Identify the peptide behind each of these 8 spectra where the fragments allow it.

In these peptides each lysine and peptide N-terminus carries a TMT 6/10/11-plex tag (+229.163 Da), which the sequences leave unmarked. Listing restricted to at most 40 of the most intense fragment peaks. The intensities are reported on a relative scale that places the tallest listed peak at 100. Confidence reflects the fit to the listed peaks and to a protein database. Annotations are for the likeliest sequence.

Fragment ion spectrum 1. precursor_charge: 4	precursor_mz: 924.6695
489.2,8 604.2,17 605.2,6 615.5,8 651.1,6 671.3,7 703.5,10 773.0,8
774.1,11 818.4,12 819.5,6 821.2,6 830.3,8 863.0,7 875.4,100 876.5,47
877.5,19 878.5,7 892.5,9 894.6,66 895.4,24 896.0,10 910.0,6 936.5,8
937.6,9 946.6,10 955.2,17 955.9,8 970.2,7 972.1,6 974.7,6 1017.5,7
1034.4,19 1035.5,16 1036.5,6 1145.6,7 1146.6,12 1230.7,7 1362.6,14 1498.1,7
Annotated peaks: 489.2 y4; 604.2 y5 +D; 703.5 y6 +V; 818.4 y7 +D; 875.4 y8 +G; 974.7 y9 +V; 1145.6 y11 +GN; 955.2 y18^2; 1230.7 b9; 773.0 b12^2 +ADQ; 830.3 b13^2 +D; 894.6 b14^2 +Q; 1362.6 b24-98^2; 1498.1 b27-98^2; 605.2 y5 iso1; 819.5 y7 iso1; 876.5 y8 iso1
Assignment: HSQSSVDLM(ox)ADQDQPPS(ph)PSFAGNVGDVDSNLR (confidence 0.75); else HSQSSVDLM(ox)ADQDQPPSPS(ph)FAGNVGDVDSNLR (confidence 0.15)
Protein match: GH12359p (Dmel\CG16953, Q9VDK9); Protein's organism: Drosophila melanogaster; Measured neutral mass: 3694.649 Da

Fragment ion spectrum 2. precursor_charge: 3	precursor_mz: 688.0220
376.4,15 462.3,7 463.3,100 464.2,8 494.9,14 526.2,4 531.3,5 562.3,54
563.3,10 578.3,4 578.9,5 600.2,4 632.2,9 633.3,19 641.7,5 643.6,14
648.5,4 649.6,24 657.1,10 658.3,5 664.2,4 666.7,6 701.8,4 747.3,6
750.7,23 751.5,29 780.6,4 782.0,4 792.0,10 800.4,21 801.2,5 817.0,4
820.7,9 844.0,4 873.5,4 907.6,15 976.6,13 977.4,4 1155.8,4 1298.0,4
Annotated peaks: 376.4 y1 +K; 463.3 y2 +S; 562.3 y3 +V; 633.3 y4 +A; 747.3 y5 +N; 494.9 y8^2 +PGS; 578.3 y9^2 +S(ph); 531.3 b3 +STI; 632.2 b4 +T; 820.7 b6 +ST; 907.6 b7 +S; 750.7 b13^2; 800.4 b14^2 +V; 844.0 b15^2 +S; 976.6 b8-98; 649.6 b11-18^2; 701.8 b13-98^2; 464.2 y2 iso1; 563.3 y3 iso1; 977.4 b8-98 iso1
Assignment: STITSTSS(ph)PGSNAVSK (confidence 0.90); else STITSTSSPGS(ph)NAVSK (confidence 0.05)
Chemical formula: C77[13C]8H147N20[15N]2O34P; Precursor mass error: +2.2 ppm; Protein match: LD23835p (BubR1, Q7KN56); Protein's organism: Drosophila melanogaster; Measured neutral mass: 2061.044 Da

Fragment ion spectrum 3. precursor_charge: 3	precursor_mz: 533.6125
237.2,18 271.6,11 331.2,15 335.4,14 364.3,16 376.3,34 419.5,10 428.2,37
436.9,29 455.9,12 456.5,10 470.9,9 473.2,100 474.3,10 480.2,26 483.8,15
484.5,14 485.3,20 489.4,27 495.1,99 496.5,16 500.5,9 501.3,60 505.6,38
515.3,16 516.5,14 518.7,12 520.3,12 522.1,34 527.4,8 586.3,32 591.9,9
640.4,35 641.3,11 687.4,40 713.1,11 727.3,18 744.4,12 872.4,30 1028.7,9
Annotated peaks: 376.3 y1 +K; 473.2 y2 +P; 237.2 y2^2; 640.4 y3 +S(ph); 727.3 y4 +S; 331.2 b1 +T; 485.3 b3 +PG; 687.4 b5 +TT; 744.4 b6 +G; 872.4 b7 +Q; 436.9 b7^2; 480.2 b8^2 +S; 271.6 y3-98^2; 335.4 b5-18^2; 428.2 b2 or y5^2; 586.3 b4 or y9^2; 501.3 p-98^3; 474.3 y2 iso1; 641.3 y3 iso1
Assignment: TPGTTGQSS(ph)PK (confidence 0.98)
Chemical formula: C59[13C]8H114N15[15N]2O25P; Precursor mass error: +2.4 ppm; Protein match: Dynein light intermediate chain (Dlic, Q9VZ20); Protein's organism: Drosophila melanogaster; Measured neutral mass: 1597.816 Da

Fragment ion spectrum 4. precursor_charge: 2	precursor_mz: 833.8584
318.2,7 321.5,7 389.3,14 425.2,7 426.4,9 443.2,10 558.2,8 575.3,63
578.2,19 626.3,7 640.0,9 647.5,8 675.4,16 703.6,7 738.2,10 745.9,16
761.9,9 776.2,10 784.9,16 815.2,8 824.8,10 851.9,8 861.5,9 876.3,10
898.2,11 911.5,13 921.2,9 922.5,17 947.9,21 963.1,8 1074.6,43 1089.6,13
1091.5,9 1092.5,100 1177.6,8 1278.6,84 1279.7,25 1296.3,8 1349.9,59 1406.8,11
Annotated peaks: 318.2 y3 +GQN; 389.3 y4 +A; 575.3 y5 +W; 922.5 y8 +PSY; 1089.6 y9 +S(ph); 578.2 b3 +QGY; 1092.5 b7; 1278.6 b8 +W; 1349.9 b9 +A; 1406.8 b10 +G; 558.2 y5-17; 647.5 b4-98; 911.5 b6-18; 1074.6 b7-18; 784.9 p-98^2; 824.8 p-18^2; 1279.7 b8 iso1
Assignment: QGYS(ph)PSYWAGQN (confidence 0.95)
Chemical formula: C69[13C]4H101N17[15N]O25P; Precursor mass error: -0.3 ppm; Measured neutral mass: 1665.702 Da

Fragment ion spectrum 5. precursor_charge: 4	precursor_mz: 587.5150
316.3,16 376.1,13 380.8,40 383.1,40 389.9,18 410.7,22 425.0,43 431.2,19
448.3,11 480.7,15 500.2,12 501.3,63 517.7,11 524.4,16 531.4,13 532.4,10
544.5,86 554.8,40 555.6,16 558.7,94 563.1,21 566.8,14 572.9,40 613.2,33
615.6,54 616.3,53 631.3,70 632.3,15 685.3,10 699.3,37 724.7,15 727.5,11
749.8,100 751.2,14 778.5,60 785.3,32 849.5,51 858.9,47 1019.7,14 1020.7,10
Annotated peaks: 531.4 y4; 699.3 y12^2; 749.8 y13^2 +T; 500.2 y13^3; 785.3 y14^2 +A; 858.9 y15^2 +F; 431.2 b2 +SN; 544.5 b3 +I; 631.3 b4 +S; 316.3 b4^2; 778.5 b5 +F; 389.9 b5^2; 849.5 b6 +A; 1019.7 b8-98 or y8; 563.1 p-98^4; 632.3 b4 iso1
Assignment: SNISFATS(ph)PGGSS(ph)PHELNR (confidence 0.65); else SNISFATS(ph)PGGS(ph)SPHELNR (confidence 0.15); else SNISFATSPGGS(ph)S(ph)PHELNR (confidence 0.15)
Protein match: Nucleoporin Nup35 (Nup35, Q9VWS2); Protein's organism: Drosophila melanogaster; Measured neutral mass: 2346.031 Da

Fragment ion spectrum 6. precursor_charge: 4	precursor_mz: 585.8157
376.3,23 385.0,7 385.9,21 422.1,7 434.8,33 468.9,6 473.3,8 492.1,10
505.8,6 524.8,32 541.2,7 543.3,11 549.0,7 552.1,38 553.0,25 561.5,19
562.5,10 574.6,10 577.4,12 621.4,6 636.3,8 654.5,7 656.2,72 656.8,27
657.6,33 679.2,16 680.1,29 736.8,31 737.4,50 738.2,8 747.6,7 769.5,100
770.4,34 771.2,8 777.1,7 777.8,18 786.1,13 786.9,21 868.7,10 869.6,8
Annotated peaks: 376.3 y1 +K; 473.3 y2 +P; 574.6 y3 +T; 679.2 y9^2; 786.9 y11^2 +VD; 524.8 y11^3; 543.3 b3 +ALE; 656.2 b4 +L; 769.5 b5 +I; 868.7 b6 +V; 736.8 y10^2 or b11-98^2; 561.5 p-98^4
Assignment: ALELIVDS(ph)S(ph)PRPVTPK (confidence 0.55); else ALELIVDSS(ph)PRPVT(ph)PK (confidence 0.35); else ALELIVDS(ph)SPRPVT(ph)PK (confidence 0.10)
Measured neutral mass: 2339.234 Da

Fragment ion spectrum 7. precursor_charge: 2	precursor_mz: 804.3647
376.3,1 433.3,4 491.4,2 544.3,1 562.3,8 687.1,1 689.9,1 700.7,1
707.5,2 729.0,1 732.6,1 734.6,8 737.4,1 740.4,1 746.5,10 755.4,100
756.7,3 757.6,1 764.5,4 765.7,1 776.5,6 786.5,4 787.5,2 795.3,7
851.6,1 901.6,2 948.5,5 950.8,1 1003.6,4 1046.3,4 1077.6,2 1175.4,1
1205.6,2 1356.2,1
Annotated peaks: 433.3 y2 +GK; 562.3 y3 +E; 734.6 y5 +GD; 1046.3 b8; 776.5 b6-98; 948.5 b8-98; 1077.6 b9-98; 755.4 p-98^2; 795.3 p-18^2
Assignment: SSSSES(ph)GDEGK (confidence 0.70); else SSSS(ph)ESGDEGK (confidence 0.20)
Measured neutral mass: 1606.715 Da

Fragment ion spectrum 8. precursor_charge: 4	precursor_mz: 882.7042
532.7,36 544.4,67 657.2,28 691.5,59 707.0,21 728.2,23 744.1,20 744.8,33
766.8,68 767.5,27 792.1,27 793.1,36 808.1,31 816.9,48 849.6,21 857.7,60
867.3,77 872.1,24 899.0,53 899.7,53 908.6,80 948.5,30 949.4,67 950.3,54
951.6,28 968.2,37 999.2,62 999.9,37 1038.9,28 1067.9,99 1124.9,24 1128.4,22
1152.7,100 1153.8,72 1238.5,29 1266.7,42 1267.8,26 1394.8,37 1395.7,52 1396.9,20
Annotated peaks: 728.2 y10^2; 792.1 y11^2 +Q; 899.0 y13^2 +TI; 948.5 y14^2 +V; 999.2 y15^2 +T; 1067.9 y16^2 +H; 793.1 y18^3 +NQ; 544.4 b3 +SQV; 691.5 b4 +F; 1152.7 b9; 1266.7 b10 +N; 1394.8 b11 +Q; 816.9 b13^2 +HT; 808.1 b13-18^2; 857.7 b14-18^2; 1153.8 b9 iso1; 1267.8 b10 iso1
Assignment: SQVFSTASDNQHTVTIQVYEGERPM(ox)TK (confidence 0.90)
Chemical formula: C146[13C]8H245N39[15N]2O51S; Precursor mass error: +3.1 ppm; Measured neutral mass: 3526.788 Da

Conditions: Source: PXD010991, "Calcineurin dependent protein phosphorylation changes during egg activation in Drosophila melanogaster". Sample source (organism): Drosophila melanogaster. Experimental condition: material: mature oocytes and activated unfertilized eggs (mixed in TMT set); extract: global proteome (high-pH reversed-phase fractions combined); mixed conditions: control and calcineurin-perturbed germline, oocyte and activated egg. Digestion: trypsin. Acquisition was done on Orbitrap Fusion. Low-resolution MS/MS; allow 0.5 m/z on fragment masses.